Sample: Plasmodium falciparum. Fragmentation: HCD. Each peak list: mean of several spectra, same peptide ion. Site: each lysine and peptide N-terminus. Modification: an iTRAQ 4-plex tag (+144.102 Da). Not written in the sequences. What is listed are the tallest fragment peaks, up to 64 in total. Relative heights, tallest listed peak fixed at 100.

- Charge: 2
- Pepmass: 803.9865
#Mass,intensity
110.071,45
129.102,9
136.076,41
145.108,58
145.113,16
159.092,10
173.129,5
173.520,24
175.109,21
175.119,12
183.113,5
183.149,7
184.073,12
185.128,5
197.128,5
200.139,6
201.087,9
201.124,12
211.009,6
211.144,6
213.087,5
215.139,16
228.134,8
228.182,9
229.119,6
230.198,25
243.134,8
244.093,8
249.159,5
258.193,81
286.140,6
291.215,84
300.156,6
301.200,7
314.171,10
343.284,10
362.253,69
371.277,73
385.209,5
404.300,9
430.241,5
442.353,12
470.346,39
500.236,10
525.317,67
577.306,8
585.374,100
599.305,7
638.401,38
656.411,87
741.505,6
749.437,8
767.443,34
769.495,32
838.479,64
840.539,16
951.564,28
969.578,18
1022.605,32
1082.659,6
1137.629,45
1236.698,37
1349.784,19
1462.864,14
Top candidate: LIVDAIAELYAK
Match confidence: secure
Could also be: -
Theoretical neutral mass: 1605.9585 Da
Backbone bonds with an ion: 11 of 11
Annotation:
- y1, 291.215
- y2, 362.253
- y3, 525.317
- y4, 638.401
- y5, 767.443
- y6, 838.479
- y7, 951.564
- y8, 1022.605
- y9, 1137.629
- y10, 1236.698
- y11, 1349.784
- b1, 258.193
- b2, 371.277
- b3, 470.346
- b4, 585.374
- b5, 656.411
- b6, 769.495
- b7, 840.539
- b8, 969.578
- b9, 1082.659
- y5-H2O, 749.437
- a1, 230.198
- a2, 343.284
- a3, 442.353
- a6, 741.505
- AI internal, 185.128
- AE internal, 201.087
- EL-CO internal, 215.139
- EL internal, 243.134
- VDA internal, 286.140
- DAI internal, 300.156
- IAE internal, 314.171
- AIAE internal, 385.209
- imm(Y), 136.076
- intact tag, 145.108